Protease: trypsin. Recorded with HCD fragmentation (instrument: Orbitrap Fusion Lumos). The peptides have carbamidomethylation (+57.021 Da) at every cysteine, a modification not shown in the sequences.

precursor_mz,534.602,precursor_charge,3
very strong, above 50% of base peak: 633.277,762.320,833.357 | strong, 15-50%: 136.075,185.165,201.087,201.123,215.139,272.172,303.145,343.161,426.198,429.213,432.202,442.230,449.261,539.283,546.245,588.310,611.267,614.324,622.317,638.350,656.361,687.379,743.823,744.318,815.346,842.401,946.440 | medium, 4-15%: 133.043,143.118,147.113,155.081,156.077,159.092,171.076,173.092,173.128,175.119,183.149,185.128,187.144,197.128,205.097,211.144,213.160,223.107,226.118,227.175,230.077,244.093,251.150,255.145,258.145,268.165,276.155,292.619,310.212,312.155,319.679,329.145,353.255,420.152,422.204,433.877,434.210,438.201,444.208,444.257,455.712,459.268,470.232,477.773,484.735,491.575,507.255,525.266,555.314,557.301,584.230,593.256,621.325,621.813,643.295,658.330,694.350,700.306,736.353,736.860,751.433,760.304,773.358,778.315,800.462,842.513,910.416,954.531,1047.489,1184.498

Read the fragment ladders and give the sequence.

The 3+ precursor at m/z 534.602 corresponds to a neutral mass of 1600.784 Da.

Here is the y series, read from the C-terminus and starting from water plus a proton (19.018):
y1 175.119: +156.101 = R
y2 272.172: +97.053 = P
y3 432.202: +160.030 = C(+57.02)
y4 546.245: +114.043 = N
y5 633.277: +87.032 = S
y6 762.320: +129.043 = E
y7 833.357: +71.037 = A
y8 946.440: +113.083 = L/I
y9 1047.489: +101.049 = T
Taking the last y ion from MH+ leaves 554.30 = a stretch that the mass alone does not identify

b-ion ladder, read starting at the N-terminus, from a single proton (1.007):
b2 213.160: +212.153 = possibly L/I + V
b4 442.230: +229.070 = possibly D + N
b5 555.314: +113.084 = L/I
b6 656.361: +101.047 = T

That gives [212.153 Da][229.070 Da]LTLAESNCPR; these steps do not settle the rest. Any L could be I.

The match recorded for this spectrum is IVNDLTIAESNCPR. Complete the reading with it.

Gap 212.153 -> IV (212.152)
Gap 229.070 -> ND (229.070)
Calculated mass 1600.788 Da; observed 1600.784 Da.

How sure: near certain
Identified fragments: 133.043 Imm-C(cam); 173.092 internal AE-CO; 175.119 y1; 185.128 internal IA; 185.165 a2; 187.144 internal LT-CO; 197.128 internal LT-H2O; 201.087 internal AE; 213.160 b2; 215.139 internal LT; 230.077 internal ND; 255.145 y2-NH3; 272.172 y2; 329.145 internal VND; 343.161 internal NDL; 432.202 y3; 442.230 b4; 444.208 internal NDLT; 546.245 y4; 555.314 b5; 633.277 y5; 638.350 b6-H2O; 656.361 b6; 736.353 y13-NH3 2+; 736.860 y13-NH3 2+ 13C; 751.433 b7-H2O; 762.320 y6; 815.346 y7-H2O; 833.357 y7; 946.440 y8; 1047.489 y9